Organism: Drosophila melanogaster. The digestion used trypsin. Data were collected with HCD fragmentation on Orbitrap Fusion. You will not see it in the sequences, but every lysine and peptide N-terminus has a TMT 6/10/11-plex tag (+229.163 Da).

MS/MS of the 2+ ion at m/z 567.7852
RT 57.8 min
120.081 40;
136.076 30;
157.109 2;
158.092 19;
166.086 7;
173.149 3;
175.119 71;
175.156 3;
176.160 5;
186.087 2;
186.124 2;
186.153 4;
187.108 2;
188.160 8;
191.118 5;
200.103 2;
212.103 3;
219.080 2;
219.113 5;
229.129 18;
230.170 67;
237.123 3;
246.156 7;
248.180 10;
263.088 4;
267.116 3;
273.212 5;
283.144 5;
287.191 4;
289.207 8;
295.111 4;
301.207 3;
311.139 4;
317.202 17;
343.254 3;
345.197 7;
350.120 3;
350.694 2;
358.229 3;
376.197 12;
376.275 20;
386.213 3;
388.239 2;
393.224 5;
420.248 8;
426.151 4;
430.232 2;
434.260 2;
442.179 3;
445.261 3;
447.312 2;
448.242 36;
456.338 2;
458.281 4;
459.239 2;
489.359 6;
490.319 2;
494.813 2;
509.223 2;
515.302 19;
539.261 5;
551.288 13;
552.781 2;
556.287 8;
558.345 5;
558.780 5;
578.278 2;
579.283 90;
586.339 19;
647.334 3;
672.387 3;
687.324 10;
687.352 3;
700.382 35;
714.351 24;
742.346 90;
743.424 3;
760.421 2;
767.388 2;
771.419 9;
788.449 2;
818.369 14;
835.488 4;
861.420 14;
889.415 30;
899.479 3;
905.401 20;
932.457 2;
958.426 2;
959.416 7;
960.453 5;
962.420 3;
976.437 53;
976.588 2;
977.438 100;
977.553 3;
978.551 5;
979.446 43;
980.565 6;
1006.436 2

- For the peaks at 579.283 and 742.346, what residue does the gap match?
  The match is tyrosine (Y): gap 163.063, residue mass 163.063.

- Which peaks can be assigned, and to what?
  immonium F = 120.081 | immonium Y = 136.076 | y1-H2O = 157.109 | y1-NH3 = 158.092 | y1 = 175.119 | internal-FA-CO = 191.118 | internal-FA = 219.113 | y2-NH3 = 229.129 | cleaved tag = 230.170 | y2 = 246.156 | internal-MM = 263.088 | internal-MY-CO = 267.116 | internal-YF-CO = 283.144 | a1 = 289.207 | internal-MY = 295.111 | internal-YF = 311.139 | b1 = 317.202 | y3-NH3 = 376.197 | y3 = 393.224 | a2 = 420.248 | internal-MMY = 426.151 | b2-H2O = 430.232 | internal-MYF = 442.179 | b2 = 448.242 | y4-NH3 = 539.261 | a3 = 551.288 | y4 = 556.287 | prec-H2O^2+ = 558.780 | b3 = 579.283 | y5 = 687.324 | a4 = 714.351 | b4 = 742.346 | y6 = 818.369 | a5 = 861.420 | b5 = 889.415 | a6 = 932.457 | b6 = 960.453

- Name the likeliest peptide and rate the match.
  SMMYFAR - 99%

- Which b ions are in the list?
  b1, b2, b3, b4, b5 and b6.

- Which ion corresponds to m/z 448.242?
  Peak m/z 448.242 -> b2: the first 2 residues (SM), charge 1+.

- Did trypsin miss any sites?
  Zero.